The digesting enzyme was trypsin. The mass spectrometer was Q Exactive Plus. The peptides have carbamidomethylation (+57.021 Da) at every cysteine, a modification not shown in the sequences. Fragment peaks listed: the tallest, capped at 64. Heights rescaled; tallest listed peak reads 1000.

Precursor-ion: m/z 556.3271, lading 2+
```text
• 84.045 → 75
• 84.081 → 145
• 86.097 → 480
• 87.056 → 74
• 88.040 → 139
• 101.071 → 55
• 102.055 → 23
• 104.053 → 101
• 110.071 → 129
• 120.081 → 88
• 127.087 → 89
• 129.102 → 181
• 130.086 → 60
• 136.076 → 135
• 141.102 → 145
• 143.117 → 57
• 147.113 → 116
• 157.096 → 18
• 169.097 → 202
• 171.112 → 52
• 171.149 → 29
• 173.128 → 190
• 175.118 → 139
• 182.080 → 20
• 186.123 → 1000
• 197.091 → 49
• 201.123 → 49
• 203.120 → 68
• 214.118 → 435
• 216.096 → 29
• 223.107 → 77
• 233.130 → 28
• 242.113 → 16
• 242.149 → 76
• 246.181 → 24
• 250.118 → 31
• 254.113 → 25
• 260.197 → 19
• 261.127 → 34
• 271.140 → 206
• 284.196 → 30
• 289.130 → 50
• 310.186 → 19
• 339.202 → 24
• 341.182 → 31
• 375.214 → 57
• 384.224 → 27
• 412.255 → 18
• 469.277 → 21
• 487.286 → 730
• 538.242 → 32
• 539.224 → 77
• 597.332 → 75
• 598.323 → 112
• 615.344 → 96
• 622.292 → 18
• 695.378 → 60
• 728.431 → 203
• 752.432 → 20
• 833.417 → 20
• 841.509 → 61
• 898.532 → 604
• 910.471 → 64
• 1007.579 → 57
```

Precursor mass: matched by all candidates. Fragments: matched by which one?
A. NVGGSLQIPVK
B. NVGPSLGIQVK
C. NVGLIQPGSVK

The answer is NVGLIQPGSVK, option C.

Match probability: 99%
Explained peaks:
- Q-NH3 immonium, 84.045
- K-NH3 immonium, 84.081
- L/I immonium, 86.097
- a1, 87.056
- Q immonium, 101.071
- y1-H2O, 129.102
- y1-NH3, 130.086
- internal-GL-CO, 143.117
- y1, 147.113
- internal-VG, 157.096
- internal-GL, 171.112
- a2, 186.123
- b2-NH3, 197.091
- b2, 214.118
- internal-PGS, 242.113
- internal-IQ, 242.149
- y2, 246.181
- b3-NH3, 254.113
- b3, 271.140
- internal-GLI, 284.196
- internal-IQP, 339.202
- internal-PGSV, 341.182
- b4, 384.224
- y8-H2O++, 412.255
- y5-H2O, 469.277
- y5, 487.286
- y6-H2O, 597.332
- y6-NH3, 598.323
- y6, 615.344
- y7, 728.431
- y8, 841.509
- y9, 898.532